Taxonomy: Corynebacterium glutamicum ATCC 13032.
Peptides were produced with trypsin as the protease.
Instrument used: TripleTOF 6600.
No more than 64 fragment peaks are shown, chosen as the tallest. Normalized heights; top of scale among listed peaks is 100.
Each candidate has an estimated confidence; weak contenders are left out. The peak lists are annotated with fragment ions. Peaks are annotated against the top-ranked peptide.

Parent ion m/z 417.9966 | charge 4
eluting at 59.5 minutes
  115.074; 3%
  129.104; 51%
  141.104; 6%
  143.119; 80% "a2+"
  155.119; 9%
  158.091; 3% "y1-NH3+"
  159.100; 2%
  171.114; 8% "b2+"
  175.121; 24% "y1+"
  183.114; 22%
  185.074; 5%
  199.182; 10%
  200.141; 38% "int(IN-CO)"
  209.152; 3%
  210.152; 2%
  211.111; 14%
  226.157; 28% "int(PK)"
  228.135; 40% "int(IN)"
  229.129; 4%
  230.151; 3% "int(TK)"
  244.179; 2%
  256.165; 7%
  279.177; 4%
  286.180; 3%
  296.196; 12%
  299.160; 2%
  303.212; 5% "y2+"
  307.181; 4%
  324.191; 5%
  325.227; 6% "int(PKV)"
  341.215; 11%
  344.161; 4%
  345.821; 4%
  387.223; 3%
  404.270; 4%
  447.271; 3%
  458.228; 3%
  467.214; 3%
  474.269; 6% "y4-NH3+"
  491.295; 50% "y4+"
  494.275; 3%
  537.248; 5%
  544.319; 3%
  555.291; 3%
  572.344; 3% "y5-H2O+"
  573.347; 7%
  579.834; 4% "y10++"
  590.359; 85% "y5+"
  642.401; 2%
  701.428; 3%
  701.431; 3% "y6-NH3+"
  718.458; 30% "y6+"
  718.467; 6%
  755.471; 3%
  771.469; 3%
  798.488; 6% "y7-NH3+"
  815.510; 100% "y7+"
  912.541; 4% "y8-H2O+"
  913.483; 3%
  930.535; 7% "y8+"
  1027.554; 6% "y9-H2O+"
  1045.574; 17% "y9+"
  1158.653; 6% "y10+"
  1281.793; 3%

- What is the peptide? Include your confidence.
  GIINLLDDPKVSTKR, 99%

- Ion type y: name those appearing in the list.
  y1, y2, y4, y5, y6, y7, y8, y9 and y10.

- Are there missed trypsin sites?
  The chain stayed uncut after K10 and K14, which makes 2.

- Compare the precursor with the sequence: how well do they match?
  The calculated m/z comes out at 417.9965, for an error of +0.2 ppm.

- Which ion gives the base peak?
  The peak at m/z 815.510 is y7+: the last 7 residues (PKVSTKR), charge 1+.